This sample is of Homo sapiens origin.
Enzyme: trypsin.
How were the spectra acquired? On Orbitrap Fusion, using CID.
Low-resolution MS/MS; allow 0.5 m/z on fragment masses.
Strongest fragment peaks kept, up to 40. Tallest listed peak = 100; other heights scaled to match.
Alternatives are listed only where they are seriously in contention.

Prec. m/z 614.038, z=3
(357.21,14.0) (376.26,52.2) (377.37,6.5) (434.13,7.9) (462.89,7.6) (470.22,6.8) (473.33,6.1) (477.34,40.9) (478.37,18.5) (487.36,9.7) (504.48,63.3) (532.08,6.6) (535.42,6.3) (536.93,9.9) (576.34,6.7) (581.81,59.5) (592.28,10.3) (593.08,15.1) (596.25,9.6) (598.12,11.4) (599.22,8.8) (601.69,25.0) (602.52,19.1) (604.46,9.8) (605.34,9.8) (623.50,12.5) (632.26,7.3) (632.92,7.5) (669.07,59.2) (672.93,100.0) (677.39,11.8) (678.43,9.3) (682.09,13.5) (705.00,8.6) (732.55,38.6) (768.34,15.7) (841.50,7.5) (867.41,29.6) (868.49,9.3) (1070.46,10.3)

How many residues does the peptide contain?
The peptide is 12 residues long.

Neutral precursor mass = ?
Applying (m/z − 1.00728) × 3 yields 1839.092 Da.

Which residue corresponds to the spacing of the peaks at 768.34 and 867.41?
The gap amounts to 99.07; the matching residue is valine (V) at residue mass 99.07.

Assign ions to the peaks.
{"504.48": "y2", "669.07": "b10++", "376.26": "y1", "732.55": "b11++ or y11-H2O++", "867.41": "b6", "768.34": "b5", "536.93": "y7++", "487.36": "y6++", "868.49": "b6 isotope", "434.13": "b6++", "462.89": "b7++", "377.37": "y1 isotope", "473.33": "b2"}

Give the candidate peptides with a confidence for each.
(+229.16)-ENPVVVGEK(+42.01)IQK(+229.16)
P(correct): 0.99
Other candidates: nothing close

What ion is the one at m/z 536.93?
m/z 536.93 is assigned as y7++, that is, the last 7 residues (VGEKIQK), charge 2+.

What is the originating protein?
AN1-type zinc finger protein 6 (ZFAND6, Q6FIF0), residues 196 to 207.

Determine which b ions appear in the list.
b2, b5, b6, b7 and b10.

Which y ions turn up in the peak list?
y1, y2, y6 and y7.